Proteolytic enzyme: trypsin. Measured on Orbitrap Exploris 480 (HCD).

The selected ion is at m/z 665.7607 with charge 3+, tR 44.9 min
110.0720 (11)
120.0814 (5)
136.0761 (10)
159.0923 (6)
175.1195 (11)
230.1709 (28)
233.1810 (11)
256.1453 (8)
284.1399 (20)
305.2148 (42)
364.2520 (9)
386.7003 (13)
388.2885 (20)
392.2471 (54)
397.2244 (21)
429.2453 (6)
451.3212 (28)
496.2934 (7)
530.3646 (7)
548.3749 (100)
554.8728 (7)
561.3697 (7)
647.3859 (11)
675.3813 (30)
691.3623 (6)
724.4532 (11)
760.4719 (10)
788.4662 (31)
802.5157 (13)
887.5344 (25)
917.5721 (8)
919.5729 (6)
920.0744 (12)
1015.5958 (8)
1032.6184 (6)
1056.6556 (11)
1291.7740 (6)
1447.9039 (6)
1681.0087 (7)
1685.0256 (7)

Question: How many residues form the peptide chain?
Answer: It has 9 residues.

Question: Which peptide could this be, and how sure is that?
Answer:
#1 (tmtpro)-SPWLVQK(tmtpro)PK(tmtpro) (99%)

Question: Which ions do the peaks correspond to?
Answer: 159.0923 -> Imm-W; 256.1453 -> int(PW-CO); 284.1399 -> int(PW); 305.2148 -> whole tag; 364.2520 -> a1; 392.2471 -> b1; 397.2244 -> int(PWL); 451.3212 -> y1; 496.2934 -> int(PWLV); 530.3646 -> y2-H2O; 548.3749 -> y2; 554.8728 -> y4^2; 561.3697 -> int(QK(tmtpro)); 647.3859 -> a3; 675.3813 -> b3; 724.4532 -> b7^2; 760.4719 -> a4; 788.4662 -> b4; 802.5157 -> y8^2; 887.5344 -> b5; 1015.5958 -> b6; 1056.6556 -> int(PWLVQK(tmtpro)); 1447.9039 -> b7

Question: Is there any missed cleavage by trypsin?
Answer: None.

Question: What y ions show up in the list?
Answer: y1, y2, y4 and y8.